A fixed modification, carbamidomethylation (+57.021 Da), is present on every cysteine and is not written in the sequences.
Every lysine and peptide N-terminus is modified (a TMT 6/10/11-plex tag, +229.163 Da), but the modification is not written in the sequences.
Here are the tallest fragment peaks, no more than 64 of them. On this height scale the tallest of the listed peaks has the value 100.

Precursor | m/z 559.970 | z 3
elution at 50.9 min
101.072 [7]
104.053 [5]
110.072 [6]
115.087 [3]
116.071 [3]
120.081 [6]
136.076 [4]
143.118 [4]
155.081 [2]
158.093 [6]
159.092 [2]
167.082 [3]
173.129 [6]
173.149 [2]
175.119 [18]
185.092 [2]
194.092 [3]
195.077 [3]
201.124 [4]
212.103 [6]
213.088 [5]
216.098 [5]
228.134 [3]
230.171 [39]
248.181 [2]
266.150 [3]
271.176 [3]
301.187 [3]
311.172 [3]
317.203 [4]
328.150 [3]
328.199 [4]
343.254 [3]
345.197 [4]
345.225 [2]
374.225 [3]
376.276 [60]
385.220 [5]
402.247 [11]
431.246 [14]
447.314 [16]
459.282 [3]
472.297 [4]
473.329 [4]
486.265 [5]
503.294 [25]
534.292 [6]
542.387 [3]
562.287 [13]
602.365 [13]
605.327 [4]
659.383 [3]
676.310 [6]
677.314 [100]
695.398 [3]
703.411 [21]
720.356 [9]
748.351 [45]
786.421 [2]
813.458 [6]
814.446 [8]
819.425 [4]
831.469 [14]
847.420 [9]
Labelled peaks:
101.072  imm. Q
104.053  imm. M
158.093  y1-NH3
173.129  TV-CO internal
175.119  y1
201.124  TV internal
216.098  TGG internal
228.134  VQ internal
230.171  tag ion
271.176  y2-NH3
317.203  b1
328.199  y3-NH3
345.225  y3
374.225  b2
385.220  y4-NH3
402.247  y4
431.246  b3
486.265  y5-NH3
503.294  y5
534.292  a4
562.287  b4
602.365  y6
677.314  b5
703.411  y7
720.356  a6
748.351  b6
813.458  y8-H2O
814.446  y8-NH3
819.425  a7
831.469  y8
847.420  b7
Best hit: SGGMDAVQTVTGGLR (prob. 90%)
Modifications: only the fixed ones
Formula: C66[13C]4H121N20[15N]O24S
Theoretical neutral mass: 1676.8719 Da
Share of listed intensity explained: 70%
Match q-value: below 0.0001
Protein's organism: Mus musculus
Order not shown by the fragments: G13-L14

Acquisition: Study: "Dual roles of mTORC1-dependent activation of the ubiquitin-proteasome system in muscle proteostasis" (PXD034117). Sample source (organism): Mus musculus. The protease here was trypsin. MS used: Q Exactive HF.